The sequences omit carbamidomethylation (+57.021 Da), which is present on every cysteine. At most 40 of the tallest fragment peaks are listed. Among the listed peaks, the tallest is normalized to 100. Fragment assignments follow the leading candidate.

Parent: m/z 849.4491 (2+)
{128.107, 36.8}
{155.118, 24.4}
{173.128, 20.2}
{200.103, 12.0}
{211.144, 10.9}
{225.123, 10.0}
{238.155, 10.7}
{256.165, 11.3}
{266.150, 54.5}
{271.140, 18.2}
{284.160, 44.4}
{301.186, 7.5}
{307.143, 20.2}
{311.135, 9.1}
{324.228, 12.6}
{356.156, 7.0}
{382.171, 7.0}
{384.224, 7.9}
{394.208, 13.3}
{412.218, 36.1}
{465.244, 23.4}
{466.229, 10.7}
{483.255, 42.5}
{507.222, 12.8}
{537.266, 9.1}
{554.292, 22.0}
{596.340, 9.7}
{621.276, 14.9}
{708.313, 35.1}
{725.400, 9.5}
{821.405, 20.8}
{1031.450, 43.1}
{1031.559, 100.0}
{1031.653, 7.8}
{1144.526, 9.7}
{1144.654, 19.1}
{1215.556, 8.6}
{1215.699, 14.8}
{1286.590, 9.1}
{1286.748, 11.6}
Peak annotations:
* 128.11 = a1
* 200.10 = internal QA
* 211.14 = internal LP
* 256.17 = a2
* 266.15 = b2-H2O
* 271.14 = internal QAA
* 284.16 = b2
* 307.14 = y2
* 324.23 = internal LPL
* 384.22 = a3
* 394.21 = b3-H2O
* 412.22 = b3
* 465.24 = b4-H2O
* 466.23 = b4-NH3
* 483.26 = b4
* 507.22 = y4
* 537.27 = b5-NH3
* 554.29 = b5
* 596.34 = internal PLLSNA
Putative peptide: [Acetyl]-LQQAALPLLSNAECK
Assignment confidence: very strong
Modified residues: acetylation on the N-terminus; Molecular formula: C73H124N20O24S; Calculated monoisotopic mass: 1696.8818 Da; Precursor mass error: +1.1 ppm; Explained intensity: 51%; Bonds covered: 6 of 14; Order taken from the database: L1-Q2, L6-N11, A12-E13, C14-K15

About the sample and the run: Sample from Homo sapiens. The sample: clinical group: histologically normal; time: adult; material: pancreas; extract: SDS-PAGE gel protein fractionation; method: gel fractionation, LTQ Orbitrap Elite; fraction: 19. Protease for the digest: trypsin. Fragmentation type: HCD.